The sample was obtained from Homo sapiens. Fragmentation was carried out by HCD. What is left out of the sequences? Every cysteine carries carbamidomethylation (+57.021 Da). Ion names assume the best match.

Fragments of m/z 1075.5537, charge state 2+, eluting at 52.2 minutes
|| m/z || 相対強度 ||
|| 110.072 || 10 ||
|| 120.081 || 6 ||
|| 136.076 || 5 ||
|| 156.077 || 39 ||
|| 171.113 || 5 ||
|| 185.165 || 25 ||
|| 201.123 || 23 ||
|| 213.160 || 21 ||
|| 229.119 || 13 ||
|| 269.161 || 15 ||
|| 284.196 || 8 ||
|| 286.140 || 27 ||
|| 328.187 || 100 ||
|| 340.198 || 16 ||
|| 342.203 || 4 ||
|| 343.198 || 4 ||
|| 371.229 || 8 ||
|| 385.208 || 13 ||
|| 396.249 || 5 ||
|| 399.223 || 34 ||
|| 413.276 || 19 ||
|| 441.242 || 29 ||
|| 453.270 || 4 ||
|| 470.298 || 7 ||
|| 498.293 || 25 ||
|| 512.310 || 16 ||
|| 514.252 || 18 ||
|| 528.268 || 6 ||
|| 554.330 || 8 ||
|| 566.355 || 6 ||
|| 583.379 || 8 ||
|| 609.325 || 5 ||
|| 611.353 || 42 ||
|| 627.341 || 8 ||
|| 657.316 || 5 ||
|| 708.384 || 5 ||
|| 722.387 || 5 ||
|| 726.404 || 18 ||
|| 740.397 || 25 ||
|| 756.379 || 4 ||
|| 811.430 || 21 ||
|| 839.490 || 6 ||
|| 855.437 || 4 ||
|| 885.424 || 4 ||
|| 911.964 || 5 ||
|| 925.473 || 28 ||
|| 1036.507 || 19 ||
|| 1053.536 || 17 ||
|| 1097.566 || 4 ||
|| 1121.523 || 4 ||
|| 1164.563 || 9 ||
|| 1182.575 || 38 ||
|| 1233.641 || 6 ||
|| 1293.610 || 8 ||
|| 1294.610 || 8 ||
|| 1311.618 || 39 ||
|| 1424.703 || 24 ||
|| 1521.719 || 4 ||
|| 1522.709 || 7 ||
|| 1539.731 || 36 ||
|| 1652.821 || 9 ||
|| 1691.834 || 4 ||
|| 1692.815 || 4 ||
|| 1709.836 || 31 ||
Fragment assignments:
mz,ion
156.08,y1 +H
269.16,y2 +L
340.20,y3 +A
441.24,y4 +T
554.33,y5 +L
611.35,y6 +G
740.40,y7 +E
811.43,y8 +A
925.47,y9 +N
1053.54,y10 +Q
1182.58,y11 +E
1311.62,y12 +E
1424.70,y13 +L
1652.82,y15 +LD
911.96,y17^2+ +IG
213.16,b2 +LV
328.19,b3 +D
498.29,b5 +IG
726.40,b7 +LD
839.49,b8 +L
1097.57,b10 +EE
722.39,y7-H2O
1036.51,y10-NH3
1164.56,y11-H2O
1293.61,y12-H2O
1691.83,b16-H2O
185.17,a2
470.30,a5
171.11,internal-IG
201.12,internal-DI-CO
229.12,internal-DI
284.20,internal-IGL
286.14,internal-DIG
342.20,internal-LDL
343.20,internal-GLTA
385.21,internal-VDIG
399.22,internal-DIGL
110.07,imm H
1294.61,y12-H2O 13C
Best hit: LVDIGLDLEEQNAEGLTALH (firm, 99%)
Molecular formula: C93H152N24O34 | Backbone bonds with an ion: 16 of 19 | From protein: Ankyrin repeat and death domain-containing protein 1A (ANKDD1A, Q495B1) | Location: 211-230 | Residues the ladder does not order: L1-V2, I4-G5, L6-D7